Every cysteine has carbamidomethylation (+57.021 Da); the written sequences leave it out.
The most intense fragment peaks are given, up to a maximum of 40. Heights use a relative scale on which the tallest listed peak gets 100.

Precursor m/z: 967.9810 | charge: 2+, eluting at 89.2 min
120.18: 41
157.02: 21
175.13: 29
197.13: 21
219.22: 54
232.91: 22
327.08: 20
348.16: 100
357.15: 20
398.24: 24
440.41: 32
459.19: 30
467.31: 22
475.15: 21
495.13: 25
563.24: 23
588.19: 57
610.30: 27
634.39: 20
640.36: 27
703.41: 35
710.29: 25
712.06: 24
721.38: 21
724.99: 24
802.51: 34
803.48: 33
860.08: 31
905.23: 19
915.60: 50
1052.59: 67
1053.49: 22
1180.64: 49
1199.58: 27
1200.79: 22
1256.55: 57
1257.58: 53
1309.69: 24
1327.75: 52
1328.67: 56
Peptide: FAEFLAGFHIVDEHFR, probability 99%
Modifications: none | Formula: C93H127N23O23 | Matched intensity: 58% | Cleavages seen: 13 of 15 | Protein: Glucose-6-phosphate isomerase (pgi, A0R3N9) | Organism: Mycolicibacterium smegmatis
Peak identities:
* 157.02 = y1-H2O
* 175.13 = y1
* 219.22 = b2
* 348.16 = b3
* 459.19 = y3
* 467.31 = a4
* 495.13 = b4
* 588.19 = y4
* 703.41 = y5
* 712.06 = y12-H2O^2
* 802.51 = y6
* 915.60 = y7
* 1052.59 = y8
* 1053.49 = y8 iso1
* 1199.58 = y9
* 1256.55 = y10
* 1257.58 = y10 iso1
* 1309.69 = y11-H2O
* 1327.75 = y11

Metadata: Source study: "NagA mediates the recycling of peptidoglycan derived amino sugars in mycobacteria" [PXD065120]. The sample was taken from Mycolicibacterium smegmatis. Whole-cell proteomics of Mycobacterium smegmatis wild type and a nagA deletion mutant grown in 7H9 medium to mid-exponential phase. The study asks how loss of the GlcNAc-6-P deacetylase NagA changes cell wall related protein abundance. Conditions of this sample: material: whole cells; medium: Middlebrook 7H9; time: mid-exponential phase (OD600 0.8); genotype: wild type. Peptides were generated by digestion with trypsin. MS used: Orbitrap Fusion. Fragment masses are of low resolution, good to about 0.5 m/z.